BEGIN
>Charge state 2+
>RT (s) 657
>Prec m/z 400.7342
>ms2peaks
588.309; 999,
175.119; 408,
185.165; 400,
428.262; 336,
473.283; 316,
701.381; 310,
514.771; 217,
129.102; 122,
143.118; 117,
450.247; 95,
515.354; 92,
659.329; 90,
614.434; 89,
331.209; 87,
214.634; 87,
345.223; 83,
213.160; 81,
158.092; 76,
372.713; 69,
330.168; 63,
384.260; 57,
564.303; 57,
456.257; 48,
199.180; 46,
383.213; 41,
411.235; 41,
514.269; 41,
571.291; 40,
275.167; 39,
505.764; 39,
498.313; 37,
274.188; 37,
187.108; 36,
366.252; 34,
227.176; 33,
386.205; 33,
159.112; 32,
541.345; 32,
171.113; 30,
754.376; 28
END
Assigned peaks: y5 588.309; y1 175.119; a2 185.165; y4 473.283; AV-CO internal 143.118; y3 345.223; b2 213.160; y1-NH3 158.092; y4-NH3 456.257; y2 274.188; AV internal 171.113
Sequences that fit: {"VLDQAVR": "very high"}
Modified residues: none
Formula: C34H61N11O11
Calculated monoisotopic mass: 799.4552 Da
Precursor error: -1.7 ppm
Intensity explained: 53%
Cleavages seen: 5 of 6
Taxon: Akkermansia muciniphila
Residues whose order the peaks leave open: V1-L2

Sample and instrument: The material is from Akkermansia muciniphila ATCC BAA-835. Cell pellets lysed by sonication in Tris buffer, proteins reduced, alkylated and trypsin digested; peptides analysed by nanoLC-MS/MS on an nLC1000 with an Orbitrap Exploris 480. Experimental condition: strain: MucT (ATCC BAA-835); material: cells; medium: basal medium; treatment: vehicle control; time: 21 h. The peptides come from proteins digested with trypsin. Precursors were fragmented using HCD; instrument: Orbitrap Exploris 480.